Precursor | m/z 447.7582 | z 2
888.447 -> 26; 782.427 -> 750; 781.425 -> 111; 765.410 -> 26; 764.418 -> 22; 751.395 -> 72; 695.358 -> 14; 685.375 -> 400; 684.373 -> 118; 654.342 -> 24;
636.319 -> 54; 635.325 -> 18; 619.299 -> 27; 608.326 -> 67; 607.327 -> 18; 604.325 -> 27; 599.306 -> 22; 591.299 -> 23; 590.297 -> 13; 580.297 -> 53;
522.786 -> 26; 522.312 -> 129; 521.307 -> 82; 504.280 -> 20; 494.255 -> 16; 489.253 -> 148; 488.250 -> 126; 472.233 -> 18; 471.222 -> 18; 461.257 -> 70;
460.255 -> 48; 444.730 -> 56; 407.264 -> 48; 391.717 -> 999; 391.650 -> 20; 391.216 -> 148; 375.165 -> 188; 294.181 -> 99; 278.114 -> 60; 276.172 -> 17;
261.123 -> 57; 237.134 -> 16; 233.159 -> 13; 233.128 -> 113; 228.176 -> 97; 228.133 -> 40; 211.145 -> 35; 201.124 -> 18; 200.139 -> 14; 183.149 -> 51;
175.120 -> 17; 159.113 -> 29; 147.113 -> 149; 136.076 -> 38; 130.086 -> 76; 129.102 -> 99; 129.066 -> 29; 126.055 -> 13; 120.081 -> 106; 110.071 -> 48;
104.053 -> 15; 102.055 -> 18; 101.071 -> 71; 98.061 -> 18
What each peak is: 147.113 y1 +K, 294.181 y2 +F, 407.264 y3 +L, 521.307 y4 +N, 684.373 y5 +Y, 781.425 y6 +P, 391.216 y6^2, 211.145 b2 +IP, 488.250 b4 +YN, 129.102 y1-H2O, 130.086 y1-NH3, 276.172 y2-H2O, 504.280 y4-NH3, 471.222 b4-NH3, 183.149 a2, 460.255 a4, 375.165 internal PYN, 120.081 Imm-F, 136.076 Imm-Y
Matches:
- IPYNLFK: very strong
Modifications: none | Molecular formula: C45H67N9O10 | Calculated mass: 893.5011 Da | Share of listed intensity explained: 29% | From protein: Sulfhydryl oxidase (QSOX1, A0A9L0S1K0) | Species: Equus caballus | Residues the ladder does not order: none

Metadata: Organism(s): Equus caballus. The sample: material: seminal plasma. The peptides result from digestion with trypsin. Precursors were fragmented using HCD; instrument: Q Exactive HF.